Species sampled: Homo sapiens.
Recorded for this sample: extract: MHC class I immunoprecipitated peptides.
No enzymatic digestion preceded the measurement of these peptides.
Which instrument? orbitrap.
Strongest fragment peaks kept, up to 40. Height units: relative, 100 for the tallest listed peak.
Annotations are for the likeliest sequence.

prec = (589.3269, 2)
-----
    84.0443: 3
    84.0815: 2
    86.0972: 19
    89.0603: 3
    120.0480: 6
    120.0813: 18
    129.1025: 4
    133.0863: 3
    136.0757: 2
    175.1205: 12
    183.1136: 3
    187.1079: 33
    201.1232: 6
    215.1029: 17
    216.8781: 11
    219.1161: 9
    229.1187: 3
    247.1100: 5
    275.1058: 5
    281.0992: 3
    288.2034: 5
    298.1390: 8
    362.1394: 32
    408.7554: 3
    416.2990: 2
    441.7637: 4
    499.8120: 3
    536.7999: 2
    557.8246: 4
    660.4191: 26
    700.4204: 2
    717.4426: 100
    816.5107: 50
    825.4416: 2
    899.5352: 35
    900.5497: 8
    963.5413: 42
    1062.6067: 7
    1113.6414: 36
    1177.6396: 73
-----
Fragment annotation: 175.1205 -> y1+, 288.2034 -> y2+, 416.2990 -> y3+, 660.4191 -> y5+, 717.4426 -> y6+, 816.5107 -> y7+, 408.7554 -> y7++, 963.5413 -> y8+, 1062.6067 -> y9+, 215.1029 -> b2+, 362.1394 -> b3+, 700.4204 -> y6-NH3+, 298.1390 -> b3-CH4SO+, 187.1079 -> a2+, 1177.6396 -> precursor+, 219.1161 -> internal VM(ox)-CO, 247.1100 -> internal VM(ox), 84.0815 -> imm(K-NH3), 86.0972 -> imm(L/I), 120.0813 -> imm(F)
Candidate: DVM(ox)VGPFKLR
Probability: 0.99
Next best: none
Source protein: PALM2-AKAP2 fusion protein (PALM2AKAP2, Q9Y2D5); Taxon: Homo sapiens; Residues the ladder does not order: P6-F7